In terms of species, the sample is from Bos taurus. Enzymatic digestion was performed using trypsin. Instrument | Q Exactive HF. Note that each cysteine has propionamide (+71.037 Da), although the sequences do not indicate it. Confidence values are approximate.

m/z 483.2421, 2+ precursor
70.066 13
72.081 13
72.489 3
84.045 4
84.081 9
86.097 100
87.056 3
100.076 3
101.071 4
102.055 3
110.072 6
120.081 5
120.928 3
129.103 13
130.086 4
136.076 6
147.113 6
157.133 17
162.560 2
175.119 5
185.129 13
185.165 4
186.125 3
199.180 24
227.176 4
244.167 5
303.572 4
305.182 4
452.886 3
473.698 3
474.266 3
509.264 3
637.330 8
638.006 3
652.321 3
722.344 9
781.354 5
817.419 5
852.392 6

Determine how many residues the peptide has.
8 amino acid residues.

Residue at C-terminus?
K = lysine.

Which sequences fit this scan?
LAENM(+15.99)FPK
Est. probability: 99%

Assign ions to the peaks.
147.11 (y1+), 244.17 (y2+), 652.32 (y5+), 781.35 (y6+), 852.39 (y7+), 185.13 (b2+), 129.10 (y1-H2O+), 130.09 (y1-NH3+), 157.13 (a2+), 70.07 (imm. P), 84.05 (imm. E-H2O), 84.08 (imm. K-NH3), 86.10 (imm. L/I), 87.06 (imm. N), 102.06 (imm. E), 120.08 (imm. F)

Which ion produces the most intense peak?
m/z 86.097 is assigned as imm. L/I, that is, the immonium ion of leucine or isoleucine.